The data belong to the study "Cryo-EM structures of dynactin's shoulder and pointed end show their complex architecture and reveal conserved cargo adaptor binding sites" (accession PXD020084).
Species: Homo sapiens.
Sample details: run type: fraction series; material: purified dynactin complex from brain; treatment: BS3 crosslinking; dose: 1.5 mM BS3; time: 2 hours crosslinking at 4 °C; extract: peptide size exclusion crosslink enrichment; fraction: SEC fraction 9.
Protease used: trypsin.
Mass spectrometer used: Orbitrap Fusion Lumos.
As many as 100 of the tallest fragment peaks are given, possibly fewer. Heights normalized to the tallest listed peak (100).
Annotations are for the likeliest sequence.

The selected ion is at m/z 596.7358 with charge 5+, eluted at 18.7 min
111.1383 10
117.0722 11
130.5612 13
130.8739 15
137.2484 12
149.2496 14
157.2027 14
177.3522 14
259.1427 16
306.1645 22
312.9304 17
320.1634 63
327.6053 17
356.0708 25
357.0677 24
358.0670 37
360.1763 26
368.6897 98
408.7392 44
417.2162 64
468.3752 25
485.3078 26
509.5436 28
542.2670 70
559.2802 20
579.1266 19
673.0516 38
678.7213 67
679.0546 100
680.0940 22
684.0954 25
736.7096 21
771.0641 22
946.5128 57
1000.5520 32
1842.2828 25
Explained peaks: 320.16 (b6++) | 360.18 (b7-NH3++) | 368.69 (b7++) | 408.74 (y7++) | 417.22 (b8++) | 485.31 (y4+) | 542.27 (b5+) | 678.72 (y19+++) | 679.05 (y19+++ M+1) | 946.51 (b9+) | 1000.55 (y9+)
Plausible peptides:
  VDRGNPPPIPPKKPGLSQTPSPPHPQLK	0.90
Elemental formula: C135H219N39O37
Monoisotopic mass: 2978.6454 Da
Precursor error: -0.9 ppm
Intensity explained: 56%
Cleavages seen: 8 of 27
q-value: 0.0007
Protein match: Cortactin-binding protein 2 (CTTNBP2, Q8WZ74)
Protein positions: 537-564
Residues the ladder does not order: V1-N5, P10-T19, P20-S21, P22-H24, P25-K28